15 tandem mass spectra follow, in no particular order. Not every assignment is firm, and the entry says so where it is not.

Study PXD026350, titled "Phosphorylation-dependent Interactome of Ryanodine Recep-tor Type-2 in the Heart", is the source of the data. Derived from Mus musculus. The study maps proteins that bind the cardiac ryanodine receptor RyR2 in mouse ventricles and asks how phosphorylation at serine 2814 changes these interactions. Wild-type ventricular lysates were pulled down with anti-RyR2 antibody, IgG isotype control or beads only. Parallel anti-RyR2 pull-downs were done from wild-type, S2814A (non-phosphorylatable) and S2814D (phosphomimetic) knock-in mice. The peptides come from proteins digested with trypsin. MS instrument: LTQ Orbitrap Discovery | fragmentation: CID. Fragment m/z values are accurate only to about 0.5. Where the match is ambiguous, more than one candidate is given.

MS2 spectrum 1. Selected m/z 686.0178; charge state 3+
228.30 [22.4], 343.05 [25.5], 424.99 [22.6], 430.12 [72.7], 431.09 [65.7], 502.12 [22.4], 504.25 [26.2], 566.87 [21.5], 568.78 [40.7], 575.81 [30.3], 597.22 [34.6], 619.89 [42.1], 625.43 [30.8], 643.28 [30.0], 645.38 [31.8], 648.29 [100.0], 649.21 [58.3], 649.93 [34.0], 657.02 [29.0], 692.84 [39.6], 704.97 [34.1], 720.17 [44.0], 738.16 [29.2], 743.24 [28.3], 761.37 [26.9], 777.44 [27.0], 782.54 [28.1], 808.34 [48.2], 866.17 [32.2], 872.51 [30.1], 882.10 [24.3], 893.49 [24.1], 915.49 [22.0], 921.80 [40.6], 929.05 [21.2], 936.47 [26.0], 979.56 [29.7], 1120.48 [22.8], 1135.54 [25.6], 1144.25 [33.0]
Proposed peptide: (+57.02)-AAQIGAHTLSGAC(+57.02)LDPAAFK
Conf.: 25%
Competing matches: AAQIGAH(+57.02)TLSGAC(+57.02)LDPAAFK (5%)
The site of the modification is ambiguous.
Precursor neutral mass: 2055.032 Da
Assignments (top candidate): 648.29: y(6) | 808.34: y(16)++ | 619.89: y(18)+++ | 568.78: y(11)++ or b(12)++ | 704.97: b(14)++ | 625.43: y(12)++ | 761.37: y(7) | 504.25: b(10)++ | 1135.54: b(12) | 882.10: b(18)++ | 929.05: y(18)++

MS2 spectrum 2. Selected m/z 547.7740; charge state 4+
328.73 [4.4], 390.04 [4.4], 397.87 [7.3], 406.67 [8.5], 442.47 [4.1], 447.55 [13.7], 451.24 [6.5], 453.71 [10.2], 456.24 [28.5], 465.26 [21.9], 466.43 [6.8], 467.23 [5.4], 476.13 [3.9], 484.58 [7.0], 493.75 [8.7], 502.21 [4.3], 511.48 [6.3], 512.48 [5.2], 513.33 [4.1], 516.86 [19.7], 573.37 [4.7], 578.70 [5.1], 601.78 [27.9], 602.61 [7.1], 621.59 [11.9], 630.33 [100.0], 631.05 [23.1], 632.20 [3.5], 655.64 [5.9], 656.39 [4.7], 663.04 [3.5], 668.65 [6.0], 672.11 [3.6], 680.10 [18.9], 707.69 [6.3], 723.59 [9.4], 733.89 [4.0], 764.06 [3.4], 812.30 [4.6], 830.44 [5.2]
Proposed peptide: FHQDQSSVGGLTAEDIEKAR
Conf.: 90%
Competing matches: none found
Modifications: none | Precursor error: +5.1 ppm | Protein: Atypical kinase COQ8A, mitochondrial (Coq8a, Q60936) | Species: Mus musculus | Precursor neutral mass: 2187.067 Da | Peptide ends: one end was not made by the enzyme
Assignments: 630.33: y(12)++ | 601.78: y(11)++ | 465.26: b(8)++ | 516.86: y(9)++ | 680.10: y(13)++ | 621.59: y(12)-H2O++ | 453.71: y(13)+++ | 723.59: y(14)++ | 493.75: b(9)++ | 830.44: b(7) | 573.37: y(10)++ | 812.30: b(7)-H2O

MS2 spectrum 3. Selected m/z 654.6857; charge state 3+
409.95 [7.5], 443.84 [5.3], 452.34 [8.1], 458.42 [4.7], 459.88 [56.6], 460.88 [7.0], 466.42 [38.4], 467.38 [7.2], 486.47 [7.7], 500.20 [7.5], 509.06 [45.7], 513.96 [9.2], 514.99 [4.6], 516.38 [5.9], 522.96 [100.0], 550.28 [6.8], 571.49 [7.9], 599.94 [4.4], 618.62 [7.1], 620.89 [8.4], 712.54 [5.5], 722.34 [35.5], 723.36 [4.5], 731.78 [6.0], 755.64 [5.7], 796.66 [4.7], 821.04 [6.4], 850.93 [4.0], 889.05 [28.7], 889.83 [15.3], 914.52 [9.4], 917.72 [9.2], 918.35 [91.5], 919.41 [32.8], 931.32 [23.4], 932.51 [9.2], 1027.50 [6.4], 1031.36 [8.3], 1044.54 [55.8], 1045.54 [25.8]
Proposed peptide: (+57.02)-KFAREEIIPVAPEYDK
Conf.: 30%
Competing matches: K(+57.02)FAREEIIPVAPEYDK (5%)
The site of the modification is ambiguous.
Precursor neutral mass: 1961.035 Da
Assignments (top candidate): 522.96: b(8)++ | 918.35: y(8) | 459.88: y(8)++ | 1044.54: b(8) | 466.42: b(7)++ | 722.34: y(6) | 919.41: y(8) isotope | 889.05: y(15)++ | 1045.54: b(8) isotope | 931.32: b(7) | 914.52: b(7)-NH3 | 513.96: b(8)-H2O++ | 932.51: b(7) isotope | 620.89: b(10)++ | 1031.36: y(9) | 571.49: b(9)++ | 1027.50: b(8)-NH3 | 516.38: y(9)++ | 723.36: y(6) isotope | 850.93: b(14)++

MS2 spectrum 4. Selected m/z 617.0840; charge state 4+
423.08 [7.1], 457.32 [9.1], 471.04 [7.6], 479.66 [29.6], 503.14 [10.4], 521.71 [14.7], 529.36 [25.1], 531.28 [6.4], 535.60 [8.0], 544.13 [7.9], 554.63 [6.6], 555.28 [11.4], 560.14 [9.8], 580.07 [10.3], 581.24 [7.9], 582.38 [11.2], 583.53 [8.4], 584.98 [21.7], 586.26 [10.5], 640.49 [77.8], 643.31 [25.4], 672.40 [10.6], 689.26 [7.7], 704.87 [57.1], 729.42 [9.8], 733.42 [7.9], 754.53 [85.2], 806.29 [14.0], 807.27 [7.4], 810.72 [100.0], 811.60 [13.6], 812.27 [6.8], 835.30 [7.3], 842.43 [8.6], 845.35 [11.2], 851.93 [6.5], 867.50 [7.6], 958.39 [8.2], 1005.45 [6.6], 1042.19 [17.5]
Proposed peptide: (+57.02)-KM(+15.99)GLVDQLVEPLGPGIKSPEER
Conf.: 20%
Competing matches: K(+57.02)M(+15.99)GLVDQLVEPLGPGIKSPEER (5%)
The site of the modification is ambiguous.
Precursor neutral mass: 2464.307 Da
Assignments (top candidate): 810.72: y(15)++ | 754.53: y(14)++ | 640.49: y(12)++ | 704.87: y(13)++ | 479.66: b(8)++ | 529.36: b(9)++ | 845.35: b(7) | 503.14: b(4) | 958.39: b(8) | 689.26: a(6) | 423.08: b(7)++ | 851.93: b(16)-H2O++

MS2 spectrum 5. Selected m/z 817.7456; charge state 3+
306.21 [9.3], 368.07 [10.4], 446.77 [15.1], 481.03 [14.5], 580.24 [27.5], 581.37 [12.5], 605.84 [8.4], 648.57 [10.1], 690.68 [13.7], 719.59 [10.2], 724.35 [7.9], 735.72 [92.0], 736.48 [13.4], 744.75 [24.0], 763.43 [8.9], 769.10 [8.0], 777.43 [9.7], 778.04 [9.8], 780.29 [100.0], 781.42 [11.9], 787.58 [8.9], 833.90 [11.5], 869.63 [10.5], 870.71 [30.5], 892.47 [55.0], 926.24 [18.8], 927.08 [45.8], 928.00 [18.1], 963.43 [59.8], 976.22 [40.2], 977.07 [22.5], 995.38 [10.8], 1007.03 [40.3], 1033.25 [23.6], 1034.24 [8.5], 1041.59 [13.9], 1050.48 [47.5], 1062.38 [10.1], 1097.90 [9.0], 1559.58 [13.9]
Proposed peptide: (+57.02)-YLSPVSAEGAQGGTIAPM(+15.99)TGTIEK
Conf.: 25%
Competing matches: none found
Precursor neutral mass: 2450.215 Da
Assignments: 780.29: b(16)++ | 735.72: b(15)-H2O++ | 963.43: y(9) | 892.47: y(8) | 1050.48: y(22)-H2O++ | 1007.03: y(21)-H2O++ | 744.75: b(15)++ | 446.77: y(8)++ | 1559.58: b(16) | 777.43: y(7)-H2O | 306.21: a(2)

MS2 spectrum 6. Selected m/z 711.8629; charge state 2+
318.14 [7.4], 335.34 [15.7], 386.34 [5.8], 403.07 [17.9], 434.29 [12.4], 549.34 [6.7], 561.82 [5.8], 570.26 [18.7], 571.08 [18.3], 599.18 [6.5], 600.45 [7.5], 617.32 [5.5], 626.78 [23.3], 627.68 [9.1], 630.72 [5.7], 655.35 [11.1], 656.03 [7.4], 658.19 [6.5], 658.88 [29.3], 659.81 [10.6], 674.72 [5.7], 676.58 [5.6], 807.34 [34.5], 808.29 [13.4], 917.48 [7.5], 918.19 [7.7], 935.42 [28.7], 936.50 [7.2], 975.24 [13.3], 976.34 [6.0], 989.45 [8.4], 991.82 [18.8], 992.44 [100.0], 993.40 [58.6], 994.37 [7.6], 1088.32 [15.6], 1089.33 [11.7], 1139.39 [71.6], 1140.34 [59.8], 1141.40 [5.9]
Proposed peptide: IGIFGQDE(+14.02)DVTSK
Conf.: 75%
Competing matches: IGIFGQD(+14.02)EDVTSK (10%)
The site of the modification is ambiguous.
Protein: Sarcoplasmic/endoplasmic reticulum calcium ATPase 2 (Atp2a2, O55143) | Species: Mus musculus | Precursor neutral mass: 1421.711 Da
Assignments (top candidate): 992.44: y(9) | 1139.39: y(10) | 1140.34: y(10) isotope | 993.40: y(9) isotope | 807.34: y(7) | 935.42: y(8) | 626.78: y(11)++ | 570.26: y(10)++ | 335.34: y(3) | 808.29: y(7) isotope | 434.29: y(4) | 655.35: y(12)++ | 989.45: b(9) | 917.48: y(8)-H2O | 318.14: y(3)-NH3 | 936.50: y(8) isotope | 549.34: y(5) | 599.18: b(6)-NH3

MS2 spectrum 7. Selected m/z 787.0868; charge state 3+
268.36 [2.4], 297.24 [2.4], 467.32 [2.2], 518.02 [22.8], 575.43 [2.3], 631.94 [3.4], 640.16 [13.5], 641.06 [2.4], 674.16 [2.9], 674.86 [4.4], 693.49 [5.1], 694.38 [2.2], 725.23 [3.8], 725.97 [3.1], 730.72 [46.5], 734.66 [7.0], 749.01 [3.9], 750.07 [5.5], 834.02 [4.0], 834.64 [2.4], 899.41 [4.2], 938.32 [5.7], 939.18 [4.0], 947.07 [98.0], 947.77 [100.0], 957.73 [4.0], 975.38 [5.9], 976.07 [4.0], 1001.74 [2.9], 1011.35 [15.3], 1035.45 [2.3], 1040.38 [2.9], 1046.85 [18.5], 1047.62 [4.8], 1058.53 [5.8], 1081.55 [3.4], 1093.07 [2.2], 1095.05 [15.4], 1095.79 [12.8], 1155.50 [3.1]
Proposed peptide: (+57.02)-LPAKPEVSSDEDVQYRVITR
Conf.: 35%
Competing matches: none found
Precursor neutral mass: 2358.239 Da
Assignments: 947.07: y(16)++ | 730.72: y(19)+++ | 518.02: y(8)++ | 1046.85: y(18)++ | 1095.05: y(19)++ | 1011.35: y(17)++ | 640.16: y(10)++ | 693.49: b(6) | 834.02: y(14)++ | 1081.55: b(10) | 268.36: b(2) | 575.43: y(9)++ | 467.32: b(4) | 694.38: b(6) isotope | 1093.07: b(19)++

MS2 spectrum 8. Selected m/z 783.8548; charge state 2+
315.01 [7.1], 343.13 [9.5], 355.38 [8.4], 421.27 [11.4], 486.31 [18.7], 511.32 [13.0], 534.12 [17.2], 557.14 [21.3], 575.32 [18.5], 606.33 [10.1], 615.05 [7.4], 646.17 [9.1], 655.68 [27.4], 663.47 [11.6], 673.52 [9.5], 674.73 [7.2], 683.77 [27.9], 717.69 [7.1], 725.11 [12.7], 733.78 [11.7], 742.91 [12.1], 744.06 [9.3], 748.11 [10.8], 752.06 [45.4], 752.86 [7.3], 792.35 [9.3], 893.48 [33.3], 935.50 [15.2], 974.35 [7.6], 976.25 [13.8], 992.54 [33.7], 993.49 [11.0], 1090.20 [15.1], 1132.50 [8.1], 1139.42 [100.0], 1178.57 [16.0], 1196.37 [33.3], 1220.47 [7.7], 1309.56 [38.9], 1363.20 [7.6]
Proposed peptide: AEGLGM(+15.99)VTEEGSGE(+57.02)K
Conf.: 45%
Competing matches: AEGLGM(+15.99)VTE(+57.02)EGSGEK (15%); AEGLGM(+15.99)VTEE(+57.02)GSGEK (10%)
The site of the modification is ambiguous.
Precursor neutral mass: 1565.695 Da
Assignments (top candidate): 1139.42: y(10) | 1309.56: y(12) | 992.54: y(9) | 1196.37: y(11) | 893.48: y(8) | 683.77: y(13)++ | 655.68: y(12)++ | 557.14: b(6)-H2O | 575.32: b(6) | 534.12: y(5) | 1178.57: y(11)-H2O | 1090.20: b(11) | 663.47: y(6) | 993.49: y(9) isotope | 343.13: a(4) | 792.35: y(7) | 974.35: y(9)-H2O | 315.01: y(2)-H2O

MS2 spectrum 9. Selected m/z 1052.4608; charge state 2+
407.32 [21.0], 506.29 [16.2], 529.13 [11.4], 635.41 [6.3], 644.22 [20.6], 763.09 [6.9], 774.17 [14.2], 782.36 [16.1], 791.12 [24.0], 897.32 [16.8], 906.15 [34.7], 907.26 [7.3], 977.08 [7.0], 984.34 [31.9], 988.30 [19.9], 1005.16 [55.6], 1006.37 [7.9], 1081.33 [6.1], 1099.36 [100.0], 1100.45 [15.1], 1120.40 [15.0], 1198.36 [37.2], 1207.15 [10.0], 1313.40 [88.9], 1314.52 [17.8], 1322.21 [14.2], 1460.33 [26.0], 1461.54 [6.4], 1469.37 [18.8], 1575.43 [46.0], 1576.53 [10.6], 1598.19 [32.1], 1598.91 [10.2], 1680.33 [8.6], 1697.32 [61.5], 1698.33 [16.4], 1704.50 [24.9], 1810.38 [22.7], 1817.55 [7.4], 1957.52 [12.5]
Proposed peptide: (+57.02)-NDLEDFDVDSDFEVLM(+15.99)K
Conf.: 70%
Competing matches: none found
Precursor neutral mass: 2102.907 Da
Assignments: 1099.36: y(9) | 1313.40: y(11) | 1697.32: b(14) | 1005.16: b(8) | 1575.43: y(13) | 1198.36: y(10) | 906.15: b(7) | 1598.19: b(13) | 984.34: y(8) | 1460.33: y(12) | 1704.50: y(14) | 791.12: b(6) | 1810.38: b(15) | 407.32: y(3) | 644.22: b(5) | 988.30: b(8)-NH3 | 1469.37: b(12) | 1314.52: y(11) isotope | 897.32: y(7) | 1698.33: b(14) isotope | 506.29: y(4) | 782.36: y(6) | 1100.45: y(9) isotope | 1120.40: b(9) | 774.17: b(6)-NH3 | 1322.21: b(11) | 1957.52: b(16) | 529.13: b(4) | 1576.53: y(13) isotope | 1207.15: b(10) | 1680.33: b(14)-NH3 | 1817.55: y(15) | 907.26: b(7) isotope | 977.08: a(8) | 763.09: a(6) | 635.41: y(5) | 1081.33: y(9)-H2O

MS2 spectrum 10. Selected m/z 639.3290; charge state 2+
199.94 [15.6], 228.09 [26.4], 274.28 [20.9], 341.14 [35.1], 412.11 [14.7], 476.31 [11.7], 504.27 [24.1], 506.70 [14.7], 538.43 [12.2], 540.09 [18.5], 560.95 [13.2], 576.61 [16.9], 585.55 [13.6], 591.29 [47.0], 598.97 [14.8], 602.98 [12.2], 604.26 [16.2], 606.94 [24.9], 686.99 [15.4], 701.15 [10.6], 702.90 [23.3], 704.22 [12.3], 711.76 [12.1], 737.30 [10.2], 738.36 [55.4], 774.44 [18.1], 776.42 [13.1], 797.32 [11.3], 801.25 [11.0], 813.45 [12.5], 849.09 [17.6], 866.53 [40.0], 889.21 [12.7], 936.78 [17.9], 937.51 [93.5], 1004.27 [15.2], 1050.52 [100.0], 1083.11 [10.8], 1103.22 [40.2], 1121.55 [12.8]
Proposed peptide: (+57.02)-VAIAQFSDDVR
Conf.: 90%
Competing matches: none found
Modifications: carbamidomethylation on the N-terminus | Precursor error: +1.8 ppm | Protein: Collagen alpha-3(VI) chain (Col6a3, E9PWQ3) | Species: Mus musculus | Precursor neutral mass: 1276.643 Da
Assignments: 1050.52: y(9) | 937.51: y(8) | 738.36: y(6) | 591.29: y(5) | 866.53: y(7) | 341.14: b(3) | 228.09: b(2) | 504.27: y(4) | 274.28: y(2) | 774.44: b(7) | 199.94: a(2) | 1004.27: b(9) | 412.11: b(4) | 1121.55: y(10)

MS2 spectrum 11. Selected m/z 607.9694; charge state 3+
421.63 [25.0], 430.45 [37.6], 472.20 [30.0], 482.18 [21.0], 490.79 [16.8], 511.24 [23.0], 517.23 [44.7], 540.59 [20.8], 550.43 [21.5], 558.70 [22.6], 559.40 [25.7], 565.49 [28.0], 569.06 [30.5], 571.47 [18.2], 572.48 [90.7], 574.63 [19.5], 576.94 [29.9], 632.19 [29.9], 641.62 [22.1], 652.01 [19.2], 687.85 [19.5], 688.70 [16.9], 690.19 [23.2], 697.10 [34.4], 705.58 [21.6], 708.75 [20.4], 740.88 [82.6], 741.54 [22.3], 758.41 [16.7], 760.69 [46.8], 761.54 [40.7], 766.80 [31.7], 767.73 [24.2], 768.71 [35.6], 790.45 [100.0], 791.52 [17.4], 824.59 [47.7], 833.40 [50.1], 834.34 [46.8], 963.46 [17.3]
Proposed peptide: (+57.02)-SEREFQEQLESARR
Conf.: 35%
Competing matches: none found
Precursor neutral mass: 1820.886 Da
Assignments: 824.59: b(13)++ | 517.23: y(12)+++ | 430.45: y(7)++ or b(3) | 697.10: y(11)++ | 559.40: b(4) | 963.46: b(7)

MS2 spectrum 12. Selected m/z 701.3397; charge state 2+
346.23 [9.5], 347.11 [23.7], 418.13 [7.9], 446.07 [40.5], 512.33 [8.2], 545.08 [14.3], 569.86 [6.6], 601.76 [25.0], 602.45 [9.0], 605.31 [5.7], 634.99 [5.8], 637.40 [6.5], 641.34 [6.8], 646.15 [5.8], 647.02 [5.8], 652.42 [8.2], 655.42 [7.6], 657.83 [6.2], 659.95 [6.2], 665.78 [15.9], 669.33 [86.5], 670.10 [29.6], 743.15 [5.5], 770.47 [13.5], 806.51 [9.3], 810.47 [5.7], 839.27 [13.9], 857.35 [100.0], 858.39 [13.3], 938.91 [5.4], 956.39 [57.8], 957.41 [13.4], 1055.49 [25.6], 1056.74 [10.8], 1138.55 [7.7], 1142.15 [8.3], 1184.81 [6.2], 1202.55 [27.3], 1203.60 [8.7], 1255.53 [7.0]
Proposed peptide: (+57.02)-AAM(+15.99)VVSEEDHLK
Conf.: 70%
Competing matches: none found
Precursor neutral mass: 1400.665 Da
Assignments: 857.35: y(7) | 956.39: y(8) | 446.07: b(4) | 1202.55: y(10) | 1055.49: y(9) | 601.76: y(10)++ | 347.11: b(3) | 545.08: b(5) | 839.27: y(7)-H2O | 770.47: y(6) | 957.41: y(8) isotope | 858.39: y(7) isotope | 1203.60: y(10) isotope | 512.33: y(4) | 418.13: a(4) | 641.34: y(5) | 637.40: y(11)++ | 743.15: b(7)-H2O

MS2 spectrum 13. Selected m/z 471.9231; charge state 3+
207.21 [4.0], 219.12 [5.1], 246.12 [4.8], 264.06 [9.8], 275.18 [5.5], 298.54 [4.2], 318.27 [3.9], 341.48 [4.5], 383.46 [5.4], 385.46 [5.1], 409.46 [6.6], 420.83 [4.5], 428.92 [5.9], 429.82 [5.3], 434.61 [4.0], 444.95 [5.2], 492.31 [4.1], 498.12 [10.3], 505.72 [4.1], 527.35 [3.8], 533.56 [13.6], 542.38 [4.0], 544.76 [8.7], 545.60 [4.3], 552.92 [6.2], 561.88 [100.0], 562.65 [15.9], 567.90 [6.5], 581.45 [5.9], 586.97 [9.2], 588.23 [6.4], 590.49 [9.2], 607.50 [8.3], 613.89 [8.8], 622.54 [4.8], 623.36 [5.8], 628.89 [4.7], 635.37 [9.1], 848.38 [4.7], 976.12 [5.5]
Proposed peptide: (+57.02)-SFGGVTHGLPEKK
Conf.: 50%
Competing matches: none found
Precursor neutral mass: 1412.747 Da
Assignments: 561.88: y(11)++ | 533.56: y(10)++ | 264.06: a(2) | 635.37: y(12)++ | 588.23: b(6)-H2O | 275.18: y(2) | 505.72: b(10)++

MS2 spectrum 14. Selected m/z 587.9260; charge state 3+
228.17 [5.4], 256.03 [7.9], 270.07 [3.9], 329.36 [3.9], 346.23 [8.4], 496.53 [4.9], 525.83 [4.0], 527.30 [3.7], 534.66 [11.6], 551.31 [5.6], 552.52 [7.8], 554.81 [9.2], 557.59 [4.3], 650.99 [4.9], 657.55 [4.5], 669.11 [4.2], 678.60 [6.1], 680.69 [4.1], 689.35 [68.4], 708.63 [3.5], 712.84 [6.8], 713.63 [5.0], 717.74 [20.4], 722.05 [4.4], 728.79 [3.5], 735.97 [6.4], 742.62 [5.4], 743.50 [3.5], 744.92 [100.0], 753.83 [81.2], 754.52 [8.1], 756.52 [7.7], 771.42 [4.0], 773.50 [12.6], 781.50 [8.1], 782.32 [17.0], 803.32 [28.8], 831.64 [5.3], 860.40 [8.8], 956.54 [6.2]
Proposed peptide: (+57.02)-VVEPDM(+15.99)SAGFC(+57.02)PDHK
Conf.: 30%
Competing matches: none found
Precursor neutral mass: 1760.756 Da
Assignments: 744.92: y(13)-H2O++ | 753.83: y(13)++ | 689.35: y(12)++ | 803.32: y(6) or y(14)++ | 860.40: y(7) | 256.03: b(2) | 228.17: a(2)

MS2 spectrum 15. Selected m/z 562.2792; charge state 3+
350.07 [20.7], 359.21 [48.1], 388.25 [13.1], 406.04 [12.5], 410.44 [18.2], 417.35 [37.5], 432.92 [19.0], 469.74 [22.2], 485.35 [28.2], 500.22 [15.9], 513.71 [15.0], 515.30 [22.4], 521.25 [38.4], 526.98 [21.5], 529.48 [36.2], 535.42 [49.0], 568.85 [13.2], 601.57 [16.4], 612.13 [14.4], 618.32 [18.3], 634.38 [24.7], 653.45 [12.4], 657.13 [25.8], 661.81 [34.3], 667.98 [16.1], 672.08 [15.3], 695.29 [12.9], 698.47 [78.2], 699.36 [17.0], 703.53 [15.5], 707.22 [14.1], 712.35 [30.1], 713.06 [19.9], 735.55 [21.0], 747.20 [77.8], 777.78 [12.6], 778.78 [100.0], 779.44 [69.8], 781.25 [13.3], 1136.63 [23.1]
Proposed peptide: KSM(+15.99)SVYC(+71.04)TPNKPSR
Conf.: 75%
Competing matches: none found
Precursor neutral mass: 1683.816 Da
Assignments: 778.78: y(13)++ | 698.47: y(6) | 359.21: y(3) | 661.81: y(11)++ | 712.35: b(6) or b(12)++ | 1136.63: y(9) | 735.55: y(12)++ | 350.07: y(6)++ | 618.32: y(10)++ | 699.36: y(6) isotope | 601.57: y(5) | 703.53: b(12)-H2O++ | 568.85: y(9)++ | 695.29: b(6)-NH3